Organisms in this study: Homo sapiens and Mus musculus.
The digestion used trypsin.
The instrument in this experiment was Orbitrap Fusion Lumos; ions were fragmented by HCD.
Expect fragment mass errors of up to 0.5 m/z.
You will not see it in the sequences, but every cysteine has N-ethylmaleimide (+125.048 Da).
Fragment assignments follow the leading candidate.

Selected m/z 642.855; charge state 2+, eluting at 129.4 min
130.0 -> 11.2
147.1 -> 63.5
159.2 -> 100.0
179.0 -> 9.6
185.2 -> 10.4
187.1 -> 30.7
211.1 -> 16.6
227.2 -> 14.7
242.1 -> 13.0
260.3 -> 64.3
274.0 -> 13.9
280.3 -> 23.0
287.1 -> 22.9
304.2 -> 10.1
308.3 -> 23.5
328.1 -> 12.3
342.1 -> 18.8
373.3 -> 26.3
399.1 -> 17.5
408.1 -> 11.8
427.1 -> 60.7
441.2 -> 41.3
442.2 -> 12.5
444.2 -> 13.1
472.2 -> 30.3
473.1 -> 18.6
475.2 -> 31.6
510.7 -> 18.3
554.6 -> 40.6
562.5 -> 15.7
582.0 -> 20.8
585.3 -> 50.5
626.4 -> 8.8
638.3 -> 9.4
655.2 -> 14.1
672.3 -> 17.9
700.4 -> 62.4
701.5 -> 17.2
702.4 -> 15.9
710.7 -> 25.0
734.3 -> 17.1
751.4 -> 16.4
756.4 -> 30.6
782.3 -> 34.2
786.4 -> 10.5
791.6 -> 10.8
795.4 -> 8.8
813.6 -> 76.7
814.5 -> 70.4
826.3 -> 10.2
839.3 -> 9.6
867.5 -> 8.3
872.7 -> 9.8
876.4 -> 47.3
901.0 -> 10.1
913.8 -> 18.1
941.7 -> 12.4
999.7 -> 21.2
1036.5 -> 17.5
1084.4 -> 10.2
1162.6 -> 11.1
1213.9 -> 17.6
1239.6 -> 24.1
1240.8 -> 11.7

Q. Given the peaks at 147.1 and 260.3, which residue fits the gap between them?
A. The residue mass of leucine or isoleucine (L/I) is 113.1, which matches the gap of 113.2.

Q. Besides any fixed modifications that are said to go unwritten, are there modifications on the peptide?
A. No reportable modification.

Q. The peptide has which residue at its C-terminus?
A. Lysine, written K.

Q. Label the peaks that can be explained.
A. y_1+ +K = 147.1, y_2+ +L = 260.3, y_3+ +L = 373.3, y_6+ +DLV = 700.4, y_7+ +L = 813.6, y_8+ +W = 999.7, b_3+ +CGW = 472.2, b_6-H2O+ = 795.4, a_3+ = 444.2, b_4+ or y_5+ = 585.3, Imm-W = 159.2, y_6+ iso1 = 701.5

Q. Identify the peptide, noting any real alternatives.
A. CGWLDLVLLK
How sure: 0.99
Other possibilities: none